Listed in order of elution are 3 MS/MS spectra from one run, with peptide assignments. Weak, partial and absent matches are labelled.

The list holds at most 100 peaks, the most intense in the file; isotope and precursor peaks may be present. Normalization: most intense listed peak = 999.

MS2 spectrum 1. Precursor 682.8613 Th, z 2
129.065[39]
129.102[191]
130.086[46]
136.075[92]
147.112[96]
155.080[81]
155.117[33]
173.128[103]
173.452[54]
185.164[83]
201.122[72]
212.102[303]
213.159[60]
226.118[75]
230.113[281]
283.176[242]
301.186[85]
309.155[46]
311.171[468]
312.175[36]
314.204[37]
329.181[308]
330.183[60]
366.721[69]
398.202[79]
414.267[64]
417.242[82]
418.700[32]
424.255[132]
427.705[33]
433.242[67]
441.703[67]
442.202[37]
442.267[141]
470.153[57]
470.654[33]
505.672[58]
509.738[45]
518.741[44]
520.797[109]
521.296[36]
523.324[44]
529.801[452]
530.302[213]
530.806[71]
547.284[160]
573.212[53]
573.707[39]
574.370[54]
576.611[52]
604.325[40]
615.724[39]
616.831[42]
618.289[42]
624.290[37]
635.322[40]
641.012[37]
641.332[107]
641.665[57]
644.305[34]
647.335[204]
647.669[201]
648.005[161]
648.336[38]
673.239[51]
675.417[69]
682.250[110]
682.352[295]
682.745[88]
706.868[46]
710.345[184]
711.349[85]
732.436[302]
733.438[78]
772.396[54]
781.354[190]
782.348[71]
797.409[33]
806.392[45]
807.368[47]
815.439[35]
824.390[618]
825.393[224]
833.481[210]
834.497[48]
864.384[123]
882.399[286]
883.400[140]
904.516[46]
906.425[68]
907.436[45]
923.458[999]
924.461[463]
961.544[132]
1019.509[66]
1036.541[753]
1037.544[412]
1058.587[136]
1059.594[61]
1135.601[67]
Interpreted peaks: 147.112 is y1 +K, 433.242 is y5, 547.284 is y6 +N, 710.345 is y7 +Y, 824.390 is y8 +N, 923.458 is y9 +V, 1036.541 is y10 +I, 1135.601 is y11 +V, 129.065 is b2 +GA, 230.113 is b3 +T, 329.181 is b4 +V, 442.267 is b5 +I, 129.102 is y1-H2O, 130.086 is y1-NH3, 201.122 is y2-NH3, 807.368 is y8-NH3, 906.425 is y9-NH3, 1019.509 is y10-NH3, 212.102 is b3-H2O, 311.171 is b4-H2O, 424.255 is b5-H2O, 523.324 is b6-H2O, 301.186 is a4, 185.164 is int VI-CO, 213.159 is int VI, 314.204 is int TVI, 136.075 is imm Y, 312.175 is b4-H2O M+1, 330.183 is b4 M+1, 711.349 is y7 M+1, 825.393 is y8 M+1, 907.436 is y9-NH3 M+1, 924.461 is y9 M+1, 1037.544 is y10 M+1
Candidate peptides:
* GATVIVNYNGSAAK - 0.99
PTMs: none
Intensity explained: 53%
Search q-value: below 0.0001
Protein match: 3-oxoacyl-[acyl-carrier-protein] reductase (fabG, A0A3E2V8W5)

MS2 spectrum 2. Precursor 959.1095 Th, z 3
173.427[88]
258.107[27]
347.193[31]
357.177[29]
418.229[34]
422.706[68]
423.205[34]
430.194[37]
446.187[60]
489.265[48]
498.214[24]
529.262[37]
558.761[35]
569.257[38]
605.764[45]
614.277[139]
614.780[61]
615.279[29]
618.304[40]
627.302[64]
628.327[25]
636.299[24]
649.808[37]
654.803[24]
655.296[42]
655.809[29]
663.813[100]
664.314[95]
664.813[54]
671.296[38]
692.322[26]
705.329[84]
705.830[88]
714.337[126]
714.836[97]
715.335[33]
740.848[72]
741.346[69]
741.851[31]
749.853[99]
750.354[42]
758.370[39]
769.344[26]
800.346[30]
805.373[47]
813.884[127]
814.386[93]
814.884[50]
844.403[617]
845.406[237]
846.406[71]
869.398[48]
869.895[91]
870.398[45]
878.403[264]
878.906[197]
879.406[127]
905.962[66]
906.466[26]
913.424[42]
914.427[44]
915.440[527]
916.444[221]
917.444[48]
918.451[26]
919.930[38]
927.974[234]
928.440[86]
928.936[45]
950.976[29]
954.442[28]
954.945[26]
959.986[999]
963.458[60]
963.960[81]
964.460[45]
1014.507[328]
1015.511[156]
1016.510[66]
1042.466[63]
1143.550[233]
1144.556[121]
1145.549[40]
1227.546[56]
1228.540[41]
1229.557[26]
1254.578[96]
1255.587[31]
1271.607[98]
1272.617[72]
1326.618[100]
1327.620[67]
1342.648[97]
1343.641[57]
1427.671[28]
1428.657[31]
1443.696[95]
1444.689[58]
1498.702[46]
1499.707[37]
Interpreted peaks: 347.193 is y3 +AEK, 418.229 is y4 +A, 489.265 is y5 +A, 618.304 is y6 +E, 844.403 is y8 +PE, 422.706 is y8(2+), 915.440 is y9 +A, 1014.507 is y10 +V, 1143.550 is y11 +E, 1271.607 is y12 +Q, 1342.648 is y13 +A, 1443.696 is y14 +T, 1254.578 is y12-NH3, 627.302 is y12-H2O(2+), 258.107 is int QE, 357.177 is int QEV, 430.194 is int TAQE, 498.214 is int PEEAA, 569.257 is int PEEAAA, 423.205 is y8(2+) M+1, 845.406 is y8 M+1, 846.406 is y8 M+2, 916.444 is y9 M+1, 917.444 is y9 M+2, 918.451 is y9 M+3, 1015.511 is y10 M+1, 1016.510 is y10 M+2, 1144.556 is y11 M+1, 1145.549 is y11 M+2, 1255.587 is y12-NH3 M+1, 1272.617 is y12 M+1, 1343.641 is y13 M+1, 1444.689 is y14 M+1
Candidate peptides:
* [Acetyl]-SEEM[Oxidation]NKELEGQVTAQEVAPEEAAAEK - 0.50
* SEEM[Oxidation]NK[Acetyl]ELEGQVTAQEVAPEEAAAEK - 0.40
Protein match: S1 RNA-binding domain-containing protein (ABID13_001865, A0A3E2VE16)

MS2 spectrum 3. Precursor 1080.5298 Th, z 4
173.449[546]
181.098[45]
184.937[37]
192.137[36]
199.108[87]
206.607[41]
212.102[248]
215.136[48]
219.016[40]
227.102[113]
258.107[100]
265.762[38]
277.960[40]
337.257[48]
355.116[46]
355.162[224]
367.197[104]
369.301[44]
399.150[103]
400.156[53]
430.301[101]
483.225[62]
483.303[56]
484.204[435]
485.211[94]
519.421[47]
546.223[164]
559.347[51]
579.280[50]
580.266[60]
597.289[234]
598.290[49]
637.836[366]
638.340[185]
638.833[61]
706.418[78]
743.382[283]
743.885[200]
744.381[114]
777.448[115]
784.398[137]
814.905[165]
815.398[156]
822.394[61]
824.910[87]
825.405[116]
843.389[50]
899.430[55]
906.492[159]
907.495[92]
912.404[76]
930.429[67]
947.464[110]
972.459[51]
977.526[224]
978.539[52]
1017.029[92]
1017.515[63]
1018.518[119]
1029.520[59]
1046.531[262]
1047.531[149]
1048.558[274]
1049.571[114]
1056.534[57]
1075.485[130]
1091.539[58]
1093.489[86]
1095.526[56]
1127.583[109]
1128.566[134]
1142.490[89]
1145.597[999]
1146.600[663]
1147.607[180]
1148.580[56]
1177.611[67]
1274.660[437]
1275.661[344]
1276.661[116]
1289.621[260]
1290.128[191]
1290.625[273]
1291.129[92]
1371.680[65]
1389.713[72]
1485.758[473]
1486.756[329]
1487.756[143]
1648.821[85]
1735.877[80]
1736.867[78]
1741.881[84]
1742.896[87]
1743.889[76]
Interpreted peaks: 430.301 is y4, 559.347 is y5 +E, 706.418 is y6 +F, 777.448 is y7 +A, 906.492 is y8 +E, 977.526 is y9 +A, 1048.558 is y10 +A, 1177.611 is y11 +E, 1274.660 is y12 +P, 637.836 is y12(2+), 1485.758 is y14 +PN, 743.382 is y14(2+), 1648.821 is y15 +Y, 824.910 is y15(2+), 1735.877 is y16 +S, 1017.029 is y19(2+) +PTV, 1289.621 is y24(2+), 784.398 is b7, 947.464 is b8 +Y, 1046.531 is b9 +V, 1145.597 is b10 +V, 1371.680 is b12 +PE, 814.905 is b14(2+) +QE, 1741.881 is b15 +L, 1127.583 is b10-H2O, 215.136 is a2, 181.098 is int PT-H2O, 199.108 is int PT, 212.102 is int PN, 227.102 is int PE, 258.107 is int EQ, 355.162 is int PEQ, 399.150 is int PDGE, 484.204 is int PEQE, 546.223 is int PDGEF, 597.289 is int PEQEL, 400.156 is int PDGE M+1, 485.211 is int PEQE M+1, 598.290 is int PEQEL M+1, 638.340 is y12(2+) M+1, 743.885 is y14(2+) M+1, 744.381 is y14(2+) M+2, 825.405 is y15(2+) M+1, 907.495 is y8 M+1, 1047.531 is b9 M+1, 1146.600 is b10 M+1, 1147.607 is b10 M+2, 1275.661 is y12 M+1, 1276.661 is y12 M+2, 1290.128 is y24(2+) M+1, 1290.625 is y24(2+) M+2, 1291.129 is y24(2+) M+3, 1486.756 is y14 M+1, 1487.756 is y14 M+2, 1736.867 is y16 M+1, 1742.896 is b15 M+1, 1743.889 is b15 M+2
Candidate peptides:
* ELGFTHVYVVPEQELPDGEFPTVSYPNPEAAEAFELGLK - 0.99
PTMs: none
Intensity explained: 78%
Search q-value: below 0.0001
Protein match: Phosphoglucomutase (CLOSTASPAR_06745, C0DBT8)

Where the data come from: Experimental condition: material: cell lysate; treatment: vehicle (DMSO); time: 4 h. Protease for the digest: trypsin. Instrument: Orbitrap Fusion.